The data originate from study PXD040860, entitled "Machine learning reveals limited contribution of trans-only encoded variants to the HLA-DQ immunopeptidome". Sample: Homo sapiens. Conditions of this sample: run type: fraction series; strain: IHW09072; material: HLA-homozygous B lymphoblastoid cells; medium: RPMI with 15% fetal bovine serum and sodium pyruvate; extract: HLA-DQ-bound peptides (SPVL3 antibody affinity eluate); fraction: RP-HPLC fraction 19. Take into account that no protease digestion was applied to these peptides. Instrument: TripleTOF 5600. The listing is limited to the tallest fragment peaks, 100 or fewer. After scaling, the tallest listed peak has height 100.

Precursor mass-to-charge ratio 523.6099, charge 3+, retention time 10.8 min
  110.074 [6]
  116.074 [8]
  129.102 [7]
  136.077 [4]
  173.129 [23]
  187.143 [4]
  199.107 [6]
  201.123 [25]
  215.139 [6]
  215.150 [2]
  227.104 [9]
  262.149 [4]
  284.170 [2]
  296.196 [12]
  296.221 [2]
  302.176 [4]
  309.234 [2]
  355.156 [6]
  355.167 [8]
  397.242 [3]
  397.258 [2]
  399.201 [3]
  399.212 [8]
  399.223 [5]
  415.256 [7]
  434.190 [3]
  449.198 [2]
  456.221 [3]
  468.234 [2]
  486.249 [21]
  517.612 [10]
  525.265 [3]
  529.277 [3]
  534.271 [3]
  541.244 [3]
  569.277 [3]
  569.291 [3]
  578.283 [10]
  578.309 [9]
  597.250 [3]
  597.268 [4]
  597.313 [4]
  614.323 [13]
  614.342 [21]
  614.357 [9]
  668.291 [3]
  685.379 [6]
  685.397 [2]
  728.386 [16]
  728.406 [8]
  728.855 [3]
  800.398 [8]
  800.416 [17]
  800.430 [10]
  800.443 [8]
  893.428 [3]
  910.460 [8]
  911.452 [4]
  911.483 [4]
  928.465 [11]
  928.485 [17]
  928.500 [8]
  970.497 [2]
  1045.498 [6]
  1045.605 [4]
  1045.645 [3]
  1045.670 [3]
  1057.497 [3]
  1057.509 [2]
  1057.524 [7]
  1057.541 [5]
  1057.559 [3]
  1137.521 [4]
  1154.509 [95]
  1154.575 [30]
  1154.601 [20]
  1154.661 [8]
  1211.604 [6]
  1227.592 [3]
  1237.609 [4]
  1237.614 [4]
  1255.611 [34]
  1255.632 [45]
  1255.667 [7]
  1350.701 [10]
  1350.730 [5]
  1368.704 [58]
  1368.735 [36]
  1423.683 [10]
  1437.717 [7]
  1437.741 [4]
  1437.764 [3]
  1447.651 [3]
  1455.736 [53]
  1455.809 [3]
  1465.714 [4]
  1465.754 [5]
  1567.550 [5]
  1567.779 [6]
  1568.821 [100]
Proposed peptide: LSLTPEQWKSHRS (confidence 0.99)
Modifications: none
Formula: C69H109N21O21
Theoretical neutral mass: 1567.8107 Da
Bonds covered: 11 of 12
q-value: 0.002
Residues whose order the peaks leave open: R12-S13
Peak assignments: 110.074 -> Imm-H, 173.129 -> a2+, 201.123 -> b2+, 262.149 -> y2+, 296.196 -> b3-H2O+, 302.176 -> SLT internal, 355.167 -> PEQ internal, 397.242 -> b4-H2O+, 399.212 -> y3+, 399.223 -> SLTP internal, 415.256 -> b4+, 456.221 -> y7-NH3++, 468.234 -> y4-H2O+, 486.249 -> y4+, 517.612 -> precursor-H2O+++, 529.277 -> y8++, 541.244 -> PEQW internal, 569.277 -> y9-NH3++, 597.313 -> y5-NH3+, 614.342 -> y5+, 728.386 -> y12++, 800.416 -> y6+, 910.460 -> y7-H2O+, 911.452 -> y7-NH3+, 928.465 -> y7+, 1057.524 -> y8+, 1137.521 -> y9-NH3+, 1154.575 -> y9+, 1237.609 -> y10-H2O+, 1255.611 -> y10+, 1350.701 -> y11-H2O+, 1368.704 -> y11+, 1437.717 -> y12-H2O+, 1455.736 -> y12+, 1568.821 -> precursor+